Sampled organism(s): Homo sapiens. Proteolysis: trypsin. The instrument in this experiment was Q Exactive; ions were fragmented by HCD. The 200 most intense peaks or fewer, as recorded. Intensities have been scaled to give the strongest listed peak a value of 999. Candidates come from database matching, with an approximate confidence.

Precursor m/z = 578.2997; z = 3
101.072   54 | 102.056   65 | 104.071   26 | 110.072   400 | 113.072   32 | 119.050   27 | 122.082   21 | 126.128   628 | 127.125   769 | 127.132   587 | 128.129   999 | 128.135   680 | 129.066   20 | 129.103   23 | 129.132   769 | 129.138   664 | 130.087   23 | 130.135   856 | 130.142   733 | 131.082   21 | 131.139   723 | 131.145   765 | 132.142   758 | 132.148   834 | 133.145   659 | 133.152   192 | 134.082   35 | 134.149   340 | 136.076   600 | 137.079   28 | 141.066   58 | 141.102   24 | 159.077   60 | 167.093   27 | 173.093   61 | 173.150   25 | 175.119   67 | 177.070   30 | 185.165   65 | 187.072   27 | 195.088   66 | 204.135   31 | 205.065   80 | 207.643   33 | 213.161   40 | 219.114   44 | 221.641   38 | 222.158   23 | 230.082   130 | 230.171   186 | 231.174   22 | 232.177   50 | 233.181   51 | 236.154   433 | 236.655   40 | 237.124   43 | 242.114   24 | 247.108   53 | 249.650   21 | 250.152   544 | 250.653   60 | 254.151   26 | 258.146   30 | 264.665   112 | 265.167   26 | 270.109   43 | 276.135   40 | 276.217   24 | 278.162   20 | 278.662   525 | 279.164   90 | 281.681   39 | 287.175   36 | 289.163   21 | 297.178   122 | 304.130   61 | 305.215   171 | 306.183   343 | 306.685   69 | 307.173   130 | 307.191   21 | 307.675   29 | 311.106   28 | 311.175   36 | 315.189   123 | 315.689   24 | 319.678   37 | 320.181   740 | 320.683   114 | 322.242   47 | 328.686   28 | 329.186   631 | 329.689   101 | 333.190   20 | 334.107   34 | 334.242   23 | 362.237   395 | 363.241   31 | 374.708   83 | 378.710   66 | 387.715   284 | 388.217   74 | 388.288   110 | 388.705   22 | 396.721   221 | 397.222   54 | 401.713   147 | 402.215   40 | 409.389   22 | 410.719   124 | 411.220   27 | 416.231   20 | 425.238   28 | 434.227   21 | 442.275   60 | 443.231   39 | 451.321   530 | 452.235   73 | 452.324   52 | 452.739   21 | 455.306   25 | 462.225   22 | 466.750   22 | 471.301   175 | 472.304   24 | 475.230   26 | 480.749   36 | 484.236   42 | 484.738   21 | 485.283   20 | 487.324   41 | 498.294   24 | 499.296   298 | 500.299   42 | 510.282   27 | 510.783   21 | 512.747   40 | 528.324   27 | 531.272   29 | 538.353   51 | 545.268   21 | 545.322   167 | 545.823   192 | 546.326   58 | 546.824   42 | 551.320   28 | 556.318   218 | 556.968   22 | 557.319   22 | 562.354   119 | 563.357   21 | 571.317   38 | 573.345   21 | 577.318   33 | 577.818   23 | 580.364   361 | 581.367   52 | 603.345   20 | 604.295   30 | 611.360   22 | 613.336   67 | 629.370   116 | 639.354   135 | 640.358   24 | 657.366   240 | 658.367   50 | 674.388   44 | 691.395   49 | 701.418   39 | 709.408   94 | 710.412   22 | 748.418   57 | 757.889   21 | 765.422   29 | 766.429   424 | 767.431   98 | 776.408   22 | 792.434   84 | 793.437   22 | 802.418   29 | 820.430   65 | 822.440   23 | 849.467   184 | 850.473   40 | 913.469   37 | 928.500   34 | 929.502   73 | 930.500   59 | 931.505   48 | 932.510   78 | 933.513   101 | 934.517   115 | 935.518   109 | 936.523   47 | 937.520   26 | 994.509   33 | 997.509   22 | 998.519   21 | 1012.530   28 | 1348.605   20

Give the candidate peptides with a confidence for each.
(+304.21)-GHGTYM(+15.99)GEEK(+304.21)
Estimated probability: 0.99
Other contenders: none found

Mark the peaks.
immonium E 102.06
immonium H 110.07
reporter ion 126.13
reporter ion 127.13
reporter ion 127.13
reporter ion 128.13
reporter ion 128.14
reporter ion 129.13
reporter ion 129.14
reporter ion 130.14
reporter ion 130.14
int GT-28 131.08
reporter ion 131.14
reporter ion 131.15
reporter ion 132.14
reporter ion 132.15
reporter ion 133.15
reporter ion 133.15
reporter ion 134.15
immonium Y 136.08
immonium Y isotope 137.08
int GT-18 141.07
int GT 159.08
int HG-28 167.09
int M(+15.99)G-28 177.07
int GE 187.07
int HG 195.09
int M(+15.99)G 205.07
b(2)^2 250.15
b(2)^2 isotope 250.65
b(3)^2 278.66
b(3)^2 isotope 279.16
y(2)-18^2 281.68
cleaved tag 305.22
int YM(+15.99) 311.11
b(4)-18^2 320.18
b(4)-18^2 isotope 320.68
b(4)^2 329.19
b(4)^2 isotope 329.69
int M(+15.99)GE 334.11
a(1) 334.24
b(1) 362.24
b(1) isotope 363.24
y(4)-18^2 374.71
b(5)-18^2 401.71
b(5)-18^2 isotope 402.22
b(5)^2 410.72
b(5)^2 isotope 411.22
y(1) 451.32
y(1) isotope 452.32
a(2) 471.30
a(2) isotope 472.30
b(6)-18^2 475.23
b(6)^2 484.24
b(6)^2 isotope 484.74
b(2) 499.30
b(2) isotope 500.30
b(7)^2 512.75
a(3) 528.32
b(3) 556.32
precursor-64^3 556.97
b(3) isotope 557.32
y(2)-18 562.35
y(2)-18 isotope 563.36
y(2) 580.36
y(2) isotope 581.37
a(4) 629.37
b(4)-18 639.35
b(4)-18 isotope 640.36
b(4) 657.37
b(4) isotope 658.37
y(3)-18 691.40
y(3) 709.41
y(3) isotope 710.41
y(4)-18 748.42
y(4) 766.43
y(4) isotope 767.43
a(5) 792.43
a(5) isotope 793.44
b(5)-18 802.42
b(5) 820.43
y(5)-64 849.47
y(5)-64 isotope 850.47
y(5) 913.47
y(6)-64 1012.53

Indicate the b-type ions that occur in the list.
b1, b2, b3, b4, b5, b6 and b7.